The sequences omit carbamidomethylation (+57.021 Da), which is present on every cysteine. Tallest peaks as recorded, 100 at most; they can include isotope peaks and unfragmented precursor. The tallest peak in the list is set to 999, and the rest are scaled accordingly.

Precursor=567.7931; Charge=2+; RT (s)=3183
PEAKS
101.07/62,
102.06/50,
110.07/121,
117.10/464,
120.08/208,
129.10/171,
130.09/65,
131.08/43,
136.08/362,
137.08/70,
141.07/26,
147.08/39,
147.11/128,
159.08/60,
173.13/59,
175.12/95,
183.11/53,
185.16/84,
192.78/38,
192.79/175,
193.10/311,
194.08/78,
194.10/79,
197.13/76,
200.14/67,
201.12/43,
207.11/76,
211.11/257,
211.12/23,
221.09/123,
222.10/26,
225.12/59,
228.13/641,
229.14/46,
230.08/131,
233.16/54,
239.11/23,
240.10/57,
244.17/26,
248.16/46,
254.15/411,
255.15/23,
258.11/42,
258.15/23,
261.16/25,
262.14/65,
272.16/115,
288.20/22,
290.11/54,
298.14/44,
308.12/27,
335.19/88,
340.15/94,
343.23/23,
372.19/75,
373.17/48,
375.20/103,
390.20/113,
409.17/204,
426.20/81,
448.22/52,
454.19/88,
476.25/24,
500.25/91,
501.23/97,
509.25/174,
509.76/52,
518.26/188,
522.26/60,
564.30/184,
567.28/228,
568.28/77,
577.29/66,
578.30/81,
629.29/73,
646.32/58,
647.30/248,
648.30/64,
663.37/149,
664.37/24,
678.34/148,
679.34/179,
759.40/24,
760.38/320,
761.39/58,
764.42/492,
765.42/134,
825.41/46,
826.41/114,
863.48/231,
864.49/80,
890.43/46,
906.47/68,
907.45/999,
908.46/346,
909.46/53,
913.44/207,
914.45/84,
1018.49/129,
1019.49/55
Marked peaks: 101.07 imm(Q); 102.06 imm(E); 120.08 imm(F); 129.10 y1-H2O; 130.09 y1-NH3; 147.11 y1; 200.14 a2; 211.11 b2-NH3; 228.13 b2; 229.14 b2 isotope; 262.14 y2; 372.19 y3-H2O; 373.17 y3-NH3; 375.20 b3; 390.20 y3; 500.25 y4-H2O; 501.23 y4-NH3; 509.25 y8-H2O++; 509.76 y8-H2O++ isotope; 518.26 y4; 629.29 y5-H2O; 647.30 y5; 648.30 y5 isotope; 760.38 y6; 761.39 y6 isotope; 890.43 y7-NH3; 907.45 y7; 908.46 y7 isotope; 909.46 y7 2nd isotope; 1018.49 y8-NH3; 1019.49 y8-NH3 isotope
Putative IDs:
* VQFLEQQN[+0.9840]K (confidence 95%)
Monoisotopic mass: 1133.5717 Da
Precursor error: -0.0 ppm
Share of listed intensity explained: 42%
Bonds covered: 7 of 8
From protein: Keratin, type II cytoskeletal 4 (KRT4, P19013)
Location: 155-163
Residues the ladder does not order: V1-Q2

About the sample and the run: Origin (species): Homo sapiens. Proteins were cut into peptides with trypsin. Fragmentation was done with HCD.